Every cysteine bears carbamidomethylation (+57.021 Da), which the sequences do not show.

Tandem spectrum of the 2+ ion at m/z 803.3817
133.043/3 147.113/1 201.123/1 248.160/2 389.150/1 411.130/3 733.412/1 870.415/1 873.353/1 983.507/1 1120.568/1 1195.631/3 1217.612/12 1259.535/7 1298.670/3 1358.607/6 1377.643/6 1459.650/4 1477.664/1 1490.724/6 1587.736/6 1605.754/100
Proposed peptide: DLCPHLDSIGEVTK, carrying a sodium ion in place of a proton (+21.982 Da) at an undetermined site
Assignment confidence: 90%
Source protein: Ubiquitin carboxyl-terminal hydrolase 20 (USP20, Q9Y2K6)
Position in protein: 6-19
Protein's organism: Homo sapiens
Peak annotations:
147.113  y1
248.160  y2
733.412  y7
870.415  y8
983.507  y9
1120.568  y10
1217.612  y11
1377.643  y12
1490.724  y13
389.150  b3
873.353  b7
1259.535  b11
1358.607  b12
1459.650  b13
201.123  a2
1605.754  precursor
133.043  imm(C(cam))

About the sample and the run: This sample is of Homo sapiens origin. The sample: material: cell lysate immunoprecipitate; genotype: USP20-Flag overexpression; treatment: anti-Flag (USP20-Flag) pull-down. The enzyme used for digestion was trypsin. Which instrument? Orbitrap Exploris 480. These are deconvoluted peaks, so an ion of higher charge, the precursor included, can appear at its 1+ m/z.